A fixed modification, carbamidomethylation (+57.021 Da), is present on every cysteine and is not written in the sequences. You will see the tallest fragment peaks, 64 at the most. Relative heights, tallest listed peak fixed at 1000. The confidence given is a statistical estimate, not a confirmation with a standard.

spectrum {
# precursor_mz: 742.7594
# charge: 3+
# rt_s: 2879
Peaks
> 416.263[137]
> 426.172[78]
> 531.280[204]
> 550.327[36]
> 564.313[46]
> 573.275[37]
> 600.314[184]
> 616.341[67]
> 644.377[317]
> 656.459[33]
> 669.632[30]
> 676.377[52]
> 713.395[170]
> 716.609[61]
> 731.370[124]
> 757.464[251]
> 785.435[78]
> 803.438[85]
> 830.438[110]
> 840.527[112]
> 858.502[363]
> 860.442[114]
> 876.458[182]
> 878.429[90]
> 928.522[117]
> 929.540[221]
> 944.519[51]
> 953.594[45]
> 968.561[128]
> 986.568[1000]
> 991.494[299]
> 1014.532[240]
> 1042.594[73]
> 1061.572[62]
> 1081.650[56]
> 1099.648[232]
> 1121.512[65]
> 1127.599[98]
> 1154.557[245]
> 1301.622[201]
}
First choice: TTLAM[Oxidation]GIVGPGLIGATLLDQLR (confident)
Modified residues: oxidation on M5
Molecular formula: C98H172N26O30S
Precursor error: +5.0 ppm
Matched intensity: 59%
Annotated peaks:
y9: 986.57
y7: 858.50
y5: 644.38
y6: 757.46
b11: 1014.53
y10: 1099.65
y8: 929.54
y4: 531.28
y3: 416.26
y9-H2O: 968.56
b9: 860.44
b12: 1127.60
b8: 803.44
b8-H2O: 785.44
y10-H2O: 1081.65
b6-H2O: 573.28
y10²⁺: 550.33
Likely co-fragmented peptide: LAFYDYIGNNPAK (2+, m/z 743.38): y6 600.31, y7 713.40, y8 876.46, y11 1301.62

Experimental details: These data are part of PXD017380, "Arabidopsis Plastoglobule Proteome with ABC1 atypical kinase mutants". The origin of the sample is Arabidopsis thaliana. Conditions of this sample: strain: Col-0; time: 2.5 weeks growth; medium: soil, 16 hour photoperiod. Peptides were produced with trypsin as the protease. Which instrument? Q Exactive.